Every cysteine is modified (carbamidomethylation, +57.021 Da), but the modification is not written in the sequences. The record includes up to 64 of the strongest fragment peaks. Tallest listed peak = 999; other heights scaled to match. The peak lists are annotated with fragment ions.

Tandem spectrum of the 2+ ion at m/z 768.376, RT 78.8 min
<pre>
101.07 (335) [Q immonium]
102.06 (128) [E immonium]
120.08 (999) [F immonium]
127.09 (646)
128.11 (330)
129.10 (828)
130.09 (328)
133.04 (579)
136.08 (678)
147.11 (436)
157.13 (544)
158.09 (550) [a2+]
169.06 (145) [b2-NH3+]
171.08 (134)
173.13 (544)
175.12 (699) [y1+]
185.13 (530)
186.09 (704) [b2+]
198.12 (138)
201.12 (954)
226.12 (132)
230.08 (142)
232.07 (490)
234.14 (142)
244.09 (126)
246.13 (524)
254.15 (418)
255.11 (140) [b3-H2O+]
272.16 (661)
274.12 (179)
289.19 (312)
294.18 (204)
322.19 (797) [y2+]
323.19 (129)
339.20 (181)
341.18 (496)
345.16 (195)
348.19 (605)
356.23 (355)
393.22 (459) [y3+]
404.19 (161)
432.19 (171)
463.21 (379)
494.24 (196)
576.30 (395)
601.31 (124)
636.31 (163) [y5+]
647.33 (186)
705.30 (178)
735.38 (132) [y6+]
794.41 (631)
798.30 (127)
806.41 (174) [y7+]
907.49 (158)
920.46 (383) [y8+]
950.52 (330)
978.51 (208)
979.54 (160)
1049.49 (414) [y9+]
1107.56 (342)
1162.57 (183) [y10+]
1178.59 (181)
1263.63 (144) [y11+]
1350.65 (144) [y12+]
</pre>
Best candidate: NASTIENAVQDAFR, 99%
Chemical formula: C64H102N20O24 | Monoisotopic mass: 1534.7376 Da | Matched intensity: 30% | Bonds covered: 11 of 13 | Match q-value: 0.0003 | Protein match: Uncharacterized protein (PHATRDRAFT_45609, B7FY95) | Residues: 27-40 | Protein's organism: Phaeodactylum tricornutum | Observed mass: 1534.737 Da | Residues whose order the peaks leave open: N1-A2, Q10-D11

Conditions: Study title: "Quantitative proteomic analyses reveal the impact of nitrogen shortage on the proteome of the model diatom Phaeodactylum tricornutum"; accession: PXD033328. Organism(s): Phaeodactylum tricornutum. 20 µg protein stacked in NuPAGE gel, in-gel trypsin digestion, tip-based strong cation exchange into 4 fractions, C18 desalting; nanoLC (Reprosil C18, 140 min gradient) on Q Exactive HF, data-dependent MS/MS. Sample conditions: strain: Pt1 CCMP2561; material: cells; time: 7 days. Protease used: trypsin. Instrument: Q Exactive HF (fragmentation by HCD).